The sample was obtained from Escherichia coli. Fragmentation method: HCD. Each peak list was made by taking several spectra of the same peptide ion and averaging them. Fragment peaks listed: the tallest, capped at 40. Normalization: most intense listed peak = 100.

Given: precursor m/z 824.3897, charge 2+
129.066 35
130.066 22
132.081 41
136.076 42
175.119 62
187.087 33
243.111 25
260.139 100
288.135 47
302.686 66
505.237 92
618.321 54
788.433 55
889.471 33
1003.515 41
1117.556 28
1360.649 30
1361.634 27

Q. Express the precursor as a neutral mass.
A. 1646.765 Da, which is the difference m/z − 1.00728 multiplied by 2.

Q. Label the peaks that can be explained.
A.
| m/z | ion |
|---|---|
| 175.119 | y1 |
| 243.111 | int(QN) |
| 260.139 | a2 |
| 288.135 | b2 |
| 505.237 | y5 |
| 618.321 | y6 |
| 788.433 | y8 |
| 889.471 | y9 |
| 1003.515 | y10 |
| 1117.556 | y11 |
| 1360.649 | y13 |
| 1361.634 | y13 isotope |

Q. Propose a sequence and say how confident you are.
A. TWDQNNTGLIGTGDR (firm)

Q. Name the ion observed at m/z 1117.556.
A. Identity of m/z 1117.556: y11 - the last 11 residues (NNTGLIGTGDR), charge 1+.

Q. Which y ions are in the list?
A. y1, y5, y6, y8, y9, y10, y11 and y13.

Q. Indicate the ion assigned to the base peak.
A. The peak at m/z 260.139 is assigned to a2, which represents the first 2 residues (TW), charge 1+, minus CO.